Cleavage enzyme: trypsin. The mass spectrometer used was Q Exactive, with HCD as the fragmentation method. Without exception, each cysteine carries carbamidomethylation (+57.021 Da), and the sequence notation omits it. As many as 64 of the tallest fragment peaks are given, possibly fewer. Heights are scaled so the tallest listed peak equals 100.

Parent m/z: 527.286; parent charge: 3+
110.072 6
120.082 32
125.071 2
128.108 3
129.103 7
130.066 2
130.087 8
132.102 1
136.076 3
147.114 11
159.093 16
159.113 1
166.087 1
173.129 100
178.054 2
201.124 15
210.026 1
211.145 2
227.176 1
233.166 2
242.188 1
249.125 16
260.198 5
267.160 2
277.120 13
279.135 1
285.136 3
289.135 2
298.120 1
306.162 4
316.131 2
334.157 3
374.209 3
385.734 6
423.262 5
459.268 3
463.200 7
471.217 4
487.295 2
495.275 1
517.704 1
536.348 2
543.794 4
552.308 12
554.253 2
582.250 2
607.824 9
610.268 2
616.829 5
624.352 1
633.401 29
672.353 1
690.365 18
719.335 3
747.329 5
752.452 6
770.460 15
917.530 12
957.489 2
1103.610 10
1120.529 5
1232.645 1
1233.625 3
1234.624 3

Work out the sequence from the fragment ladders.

The precursor ion (m/z 527.286, charge 3+) has a neutral mass of 1578.836 Da.

Take water plus a proton (19.018) as the start and read the y series from the C-terminus:
y1 147.114: +128.096 = K
y2 260.198: +113.084 = L/I
y3 423.262: +163.064 = Y
y4 536.348: +113.086 = L/I
y5 633.401: +97.053 = P
y6 770.460: +137.059 = H
y7 917.530: +147.070 = F
y8 1103.610: +186.080 = W
y9 1232.645: +129.035 = E
Gap from the last y ion to MH+: 347.20 = a gap (residues unknown)

So far the sequence reads [347.20]EWFHPLYLK, with masses in place of the unread parts. L is written for L/I.

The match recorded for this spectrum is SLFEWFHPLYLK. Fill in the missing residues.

347.20: SLF, 347.185 by calculation
Its calculated mass is 1578.823 Da, and the precursor gives 1578.836.

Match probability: 0.99
Assignments:
173.129: a2
120.082: imm. F
633.401: y5
690.365: y10^2
249.125: int. FE-CO
159.093: imm. W
201.124: b2
770.460: y6
277.120: int. FE
552.308: y8^2
917.530: y7
147.114: y1
1103.610: y8
607.824: y9-H2O^2
130.087: y1-NH3
463.200: int. FEW
129.103: y1-H2O
110.072: imm. H
385.734: y6^2
260.198: y2
616.829: y9^2
423.262: y3
543.794: y8-NH3^2
471.217: int. WFH
306.162: int. WF-CO
374.209: int. PLY
285.136: int. FH
136.076: imm. Y
334.157: int. WF
459.268: y7^2
610.268: int. FEWF
316.131: int. EW
536.348: y4
211.145: int. PL
487.295: int. PLYL
298.120: int. EW-H2O
495.275: int. FHPL
1232.645: y9
242.188: y2-H2O